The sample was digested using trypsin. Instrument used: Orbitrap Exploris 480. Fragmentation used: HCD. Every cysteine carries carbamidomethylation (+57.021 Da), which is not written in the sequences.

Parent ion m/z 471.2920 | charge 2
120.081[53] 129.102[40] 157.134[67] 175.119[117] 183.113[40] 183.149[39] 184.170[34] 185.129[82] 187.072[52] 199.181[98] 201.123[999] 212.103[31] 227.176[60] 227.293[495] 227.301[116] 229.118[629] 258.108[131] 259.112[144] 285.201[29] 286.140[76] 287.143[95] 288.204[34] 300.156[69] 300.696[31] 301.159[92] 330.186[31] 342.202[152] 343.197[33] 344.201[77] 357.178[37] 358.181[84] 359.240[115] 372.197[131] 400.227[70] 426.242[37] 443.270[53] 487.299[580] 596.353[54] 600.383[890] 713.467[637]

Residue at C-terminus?
R, arginine.

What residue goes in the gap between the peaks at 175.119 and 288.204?
Measured gap 113.085 versus residue mass 113.084: a match to leucine or isoleucine (L/I).

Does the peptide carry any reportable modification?
No, none.

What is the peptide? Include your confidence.
#1 DLLLQALR (almost certain)

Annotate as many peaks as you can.
157.134: AL-28 internal | 175.119: y1 | 185.129: AL internal | 199.181: LL-28 internal | 201.123: a2 | 227.176: LL internal | 229.118: b2 | 288.204: y2 | 300.696: y5(2+) | 342.202: b3 | 359.240: y3 | 487.299: y4 | 600.383: y5 | 713.467: y6

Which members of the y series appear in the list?
y1, y2, y3, y4, y5 and y6.